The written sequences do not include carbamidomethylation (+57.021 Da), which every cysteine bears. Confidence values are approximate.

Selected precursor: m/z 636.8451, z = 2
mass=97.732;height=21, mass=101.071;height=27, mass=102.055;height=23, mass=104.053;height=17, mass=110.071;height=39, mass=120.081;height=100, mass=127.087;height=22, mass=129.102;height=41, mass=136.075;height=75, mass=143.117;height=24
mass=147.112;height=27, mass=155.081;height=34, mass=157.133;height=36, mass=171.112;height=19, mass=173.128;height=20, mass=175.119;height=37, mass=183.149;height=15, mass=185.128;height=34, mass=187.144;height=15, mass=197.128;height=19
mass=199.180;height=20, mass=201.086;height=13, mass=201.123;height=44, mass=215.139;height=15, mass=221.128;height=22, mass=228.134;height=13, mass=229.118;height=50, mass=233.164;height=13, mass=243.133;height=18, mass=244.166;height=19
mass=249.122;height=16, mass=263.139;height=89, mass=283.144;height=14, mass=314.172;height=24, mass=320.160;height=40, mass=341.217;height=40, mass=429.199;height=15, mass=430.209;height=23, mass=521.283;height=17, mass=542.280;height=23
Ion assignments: y2 = 263.139 | y3 = 320.160 | b2 = 229.118 | b5 = 542.280 | y4-H2O = 430.209 | a2 = 201.123 | int IEA = 314.172 | immonium Q = 101.071 | immonium E = 102.055 | immonium F = 120.081
Rank 1: VEIEAIAVQGPF [moderate]
Observed mass: 1271.676 Da

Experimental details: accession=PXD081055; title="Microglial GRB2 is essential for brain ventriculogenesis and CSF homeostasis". Species of origin: Mus musculus. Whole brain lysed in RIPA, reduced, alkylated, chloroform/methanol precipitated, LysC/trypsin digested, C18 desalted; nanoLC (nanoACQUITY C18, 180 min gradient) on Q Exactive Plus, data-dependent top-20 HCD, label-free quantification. Recorded for this sample: material: whole brain; genotype: wild type (Grb2 fl/fl control). The digestion used trypsin. Fragmentation: HCD; instrument: Q Exactive Plus.